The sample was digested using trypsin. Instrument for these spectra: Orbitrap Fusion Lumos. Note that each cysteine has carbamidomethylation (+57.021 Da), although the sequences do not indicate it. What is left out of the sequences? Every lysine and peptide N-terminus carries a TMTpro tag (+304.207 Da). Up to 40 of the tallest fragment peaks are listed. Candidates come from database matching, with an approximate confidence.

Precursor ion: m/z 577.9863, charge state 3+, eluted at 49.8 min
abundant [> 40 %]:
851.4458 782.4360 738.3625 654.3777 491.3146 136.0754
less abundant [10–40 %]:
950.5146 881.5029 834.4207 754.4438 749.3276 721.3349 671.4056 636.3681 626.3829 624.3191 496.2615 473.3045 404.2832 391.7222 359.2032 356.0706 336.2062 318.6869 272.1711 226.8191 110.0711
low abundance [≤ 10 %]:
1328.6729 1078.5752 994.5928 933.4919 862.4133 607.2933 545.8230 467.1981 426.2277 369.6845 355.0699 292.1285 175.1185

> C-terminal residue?
Arginine, i.e. R.

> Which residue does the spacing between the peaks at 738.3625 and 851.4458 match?
The gap amounts to 113.0833; the matching residue is leucine or isoleucine (L/I) at residue mass 113.0841.

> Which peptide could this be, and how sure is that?
VSYQVLNQHSPR - very strong

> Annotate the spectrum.
- b(4)+, 782.4360
- b(2)+, 491.3146
- y(6)+, 738.3625
- y(7)+, 851.4458
- b(3)+, 654.3777
- imm(Y), 136.0754
- y(4)+, 496.2615
- b(5)+, 881.5029
- b(1)+, 404.2832
- y(8)+, 950.5146
- y(3)+, 359.2032
- b(2)-H2O+, 473.3045
- y(5)+, 624.3191
- y(2)+, 272.1711
- y(6)-NH3+, 721.3349
- b(3)-H2O+, 636.3681
- imm(H), 110.0711
- a(4)+, 754.4438
- y(7)-NH3+, 834.4207
- a(3)+, 626.3829
- y(11)+, 1328.6729
- y(7)++, 426.2277
- y(1)+, 175.1185
- internal YQ, 292.1285
- y(9)+, 1078.5752
- y(6)++, 369.6845
- y(5)-NH3+, 607.2933
- b(6)+, 994.5928
- internal NQHS, 467.1981
- y(8)-NH3+, 933.4919

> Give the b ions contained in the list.
b1, b2, b3, b4, b5 and b6.

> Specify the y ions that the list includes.
y1, y2, y3, y4, y5, y6, y7, y8, y9 and y11.

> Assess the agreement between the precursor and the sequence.
-1.0 ppm, based on a calculated m/z of 577.9869.

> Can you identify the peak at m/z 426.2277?
m/z 426.2277 is y(7)++: the last 7 residues (LNQHSPR), charge 2+.